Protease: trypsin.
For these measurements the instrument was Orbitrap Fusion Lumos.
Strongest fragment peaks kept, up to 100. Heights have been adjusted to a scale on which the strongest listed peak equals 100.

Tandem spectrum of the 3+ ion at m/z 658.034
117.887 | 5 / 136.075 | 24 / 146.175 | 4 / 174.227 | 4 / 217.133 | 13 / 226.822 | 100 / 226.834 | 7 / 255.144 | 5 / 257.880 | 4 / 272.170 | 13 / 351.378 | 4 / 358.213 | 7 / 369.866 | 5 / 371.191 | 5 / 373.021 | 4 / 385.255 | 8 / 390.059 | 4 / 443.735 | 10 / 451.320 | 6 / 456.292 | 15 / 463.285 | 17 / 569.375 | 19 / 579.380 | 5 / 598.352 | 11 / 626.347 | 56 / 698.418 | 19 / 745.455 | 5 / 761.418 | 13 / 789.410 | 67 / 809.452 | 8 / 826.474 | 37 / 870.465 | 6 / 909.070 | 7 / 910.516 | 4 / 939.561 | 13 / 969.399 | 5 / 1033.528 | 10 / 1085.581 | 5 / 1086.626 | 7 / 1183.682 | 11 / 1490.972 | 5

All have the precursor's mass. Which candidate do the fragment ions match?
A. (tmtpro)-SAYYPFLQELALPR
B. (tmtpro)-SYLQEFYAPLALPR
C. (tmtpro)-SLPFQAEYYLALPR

Answer: A

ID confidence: very high, 99%
Peak assignments:
b4 789.410
b3 626.347
y7 826.474
Y immonium 136.075
y6 698.418
y5 569.375
b2 463.285
y4 456.292
y2 272.170
y8 939.561
a4 761.418
a3 598.352
y10 1183.682
b6 1033.528
y7-NH3 809.452
y3 385.255
y9 1086.626
internal-PFL 358.213
y2-NH3 255.144
internal-LQE 371.191